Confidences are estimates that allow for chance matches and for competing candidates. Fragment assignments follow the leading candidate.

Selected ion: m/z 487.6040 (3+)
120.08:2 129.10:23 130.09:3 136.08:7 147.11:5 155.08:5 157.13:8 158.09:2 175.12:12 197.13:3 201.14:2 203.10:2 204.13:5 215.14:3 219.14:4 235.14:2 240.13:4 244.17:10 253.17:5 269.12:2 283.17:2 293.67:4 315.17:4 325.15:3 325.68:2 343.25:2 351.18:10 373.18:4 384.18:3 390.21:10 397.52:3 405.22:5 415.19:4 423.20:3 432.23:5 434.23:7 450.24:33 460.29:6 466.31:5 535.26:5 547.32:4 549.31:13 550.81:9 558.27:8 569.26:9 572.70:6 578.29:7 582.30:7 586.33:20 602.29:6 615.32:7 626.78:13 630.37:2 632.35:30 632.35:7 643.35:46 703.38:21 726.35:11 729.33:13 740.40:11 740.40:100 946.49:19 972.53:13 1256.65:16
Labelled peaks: y1 (175.12); y3 (390.21); y5 (586.33); y5^2 (293.67); y6 (643.35); y7 (740.40); b4 (351.18); b5 (450.24); b6 (549.31); b7^2 (325.68); b11 (972.53); y1-NH3 (158.09); y3-NH3 (373.18); b5-H2O (432.23); b7-H2O (632.35); b8-H2O (703.38); internal-PG (155.08); internal-PV (197.13); internal-VSQ (315.17)
Suggested sequence: HAAAVVTAPGPVSQR
Conf.: 99%
PTMs: none; Monoisotopic mass: 1459.7896 Da; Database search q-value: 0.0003; Protein: Uncharacterized protein (CHLRE_10g466500v5, A8I1R6); Protein positions: 48-62; Protein's organism: Chlamydomonas reinhardtii; Measured neutral mass: 1459.790 Da; Order not fixed by the main ion series: H1-A4, S13-Q14

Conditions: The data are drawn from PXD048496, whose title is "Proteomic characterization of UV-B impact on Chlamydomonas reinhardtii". This sample is of Chlamydomonas reinhardtii origin. Sample details: material: cells, membrane-enriched pellet; treatment: control (UV-B blocked); time: 16 h; medium: High Salt Medium. The enzyme used for digestion was trypsin. These spectra were measured on Q Exactive HF.